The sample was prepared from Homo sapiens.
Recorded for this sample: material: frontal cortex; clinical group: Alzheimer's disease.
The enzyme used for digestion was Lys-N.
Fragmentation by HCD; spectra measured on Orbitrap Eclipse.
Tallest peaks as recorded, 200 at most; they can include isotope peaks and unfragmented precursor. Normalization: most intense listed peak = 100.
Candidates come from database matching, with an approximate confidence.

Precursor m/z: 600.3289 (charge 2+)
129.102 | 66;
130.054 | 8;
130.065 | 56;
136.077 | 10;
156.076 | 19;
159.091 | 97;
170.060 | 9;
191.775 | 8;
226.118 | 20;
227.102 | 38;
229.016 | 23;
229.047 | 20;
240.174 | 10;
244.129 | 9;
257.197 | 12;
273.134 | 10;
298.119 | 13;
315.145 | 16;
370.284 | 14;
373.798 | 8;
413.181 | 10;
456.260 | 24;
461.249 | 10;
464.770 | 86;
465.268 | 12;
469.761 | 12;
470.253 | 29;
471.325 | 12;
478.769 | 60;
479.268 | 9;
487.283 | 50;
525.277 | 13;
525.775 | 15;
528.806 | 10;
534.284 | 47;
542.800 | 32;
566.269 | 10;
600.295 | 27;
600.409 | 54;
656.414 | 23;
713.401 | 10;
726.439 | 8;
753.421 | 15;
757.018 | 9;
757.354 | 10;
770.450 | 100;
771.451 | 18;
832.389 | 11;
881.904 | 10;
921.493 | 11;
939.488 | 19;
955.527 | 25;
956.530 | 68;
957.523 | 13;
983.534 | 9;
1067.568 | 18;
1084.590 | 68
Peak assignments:
ion	m/z
y2+ +QP	244.13
b2+ +KK	257.20
b3+ +L	370.28
b4+ +T	471.33
b7+ +GGA	656.41
b8+ +N	770.45
b9+ +W	956.53
b9++	478.77
b10+ +Q	1084.59
b10++	542.80
y2-H2O+	226.12
y2-NH3+	227.10
y3-NH3+	413.18
b2-NH3+	240.17
b8-NH3+	753.42
b9-H2O++	469.76
b9-NH3++	470.25
b10-NH3+	1067.57
b10-NH3++	534.28
int(WQ)	315.15
imm. W	159.09
b9++ isotope	479.27
b8+ isotope	771.45
Peptide: KKLTGGANWQP
ID confidence: 0.99
Next best: nothing close
Molecular formula: C54H86N16O15; Theoretical neutral mass: 1198.6459 Da; Share of listed intensity explained: 51%; Bond coverage: 7 of 10; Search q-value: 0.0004; Protein: Clathrin coat assembly protein AP180 (SNAP91, O60641); Neutral mass: 1198.643 Da; Residues the ladder does not order: G5-A7